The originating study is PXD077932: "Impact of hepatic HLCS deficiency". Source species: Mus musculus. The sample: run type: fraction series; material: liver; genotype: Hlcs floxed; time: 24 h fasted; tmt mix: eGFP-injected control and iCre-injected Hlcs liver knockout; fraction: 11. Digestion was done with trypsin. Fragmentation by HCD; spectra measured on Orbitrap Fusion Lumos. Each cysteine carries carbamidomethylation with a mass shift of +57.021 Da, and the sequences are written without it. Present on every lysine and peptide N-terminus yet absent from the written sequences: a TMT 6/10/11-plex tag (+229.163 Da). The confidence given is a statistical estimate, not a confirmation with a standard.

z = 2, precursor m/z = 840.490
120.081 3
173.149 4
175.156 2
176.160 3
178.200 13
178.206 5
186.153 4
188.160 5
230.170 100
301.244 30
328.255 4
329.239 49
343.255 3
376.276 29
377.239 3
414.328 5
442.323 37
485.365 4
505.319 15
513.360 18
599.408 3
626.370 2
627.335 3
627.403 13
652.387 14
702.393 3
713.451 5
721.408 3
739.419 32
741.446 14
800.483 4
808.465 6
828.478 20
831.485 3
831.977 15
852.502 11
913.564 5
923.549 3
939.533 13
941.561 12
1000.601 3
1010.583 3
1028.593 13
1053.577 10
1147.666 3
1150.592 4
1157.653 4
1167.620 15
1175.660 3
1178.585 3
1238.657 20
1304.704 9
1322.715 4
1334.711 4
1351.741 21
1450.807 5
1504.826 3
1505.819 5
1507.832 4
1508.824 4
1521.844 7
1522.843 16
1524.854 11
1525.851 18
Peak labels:
376.276: y1+
505.319: y2+
652.387: y3+
739.419: y4+
852.502: y5+
939.533: y6+
1053.577: y7+
1167.620: y8+
1238.657: y9+
1351.741: y10+
329.239: b1+
442.323: b2+
513.360: b3+
627.403: b4+
741.446: b5+
828.478: b6+
941.561: b7+
1028.593: b8+
1175.660: b9+
1304.704: b10+
721.408: y4-H2O+
1150.592: y8-NH3+
1334.711: y10-NH3+
923.549: b7-H2O+
1010.583: b8-H2O+
1157.653: b9-H2O+
301.244: a1+
414.328: a2+
485.365: a3+
599.408: a4+
713.451: a5+
800.483: a6+
913.564: a7+
1000.601: a8+
1147.666: a9+
831.485: parent-H2O++
831.977: parent-NH3++
120.081: imm. F
230.170: intact tag
Potential peptides: {"VLANNSLSFEK": "99%"}
PTMs: only the fixed ones
Molecular formula: C70[13C]8H128N16[15N]2O22
Bonds covered: 10 of 10
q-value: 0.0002
Stretches of unproven order: none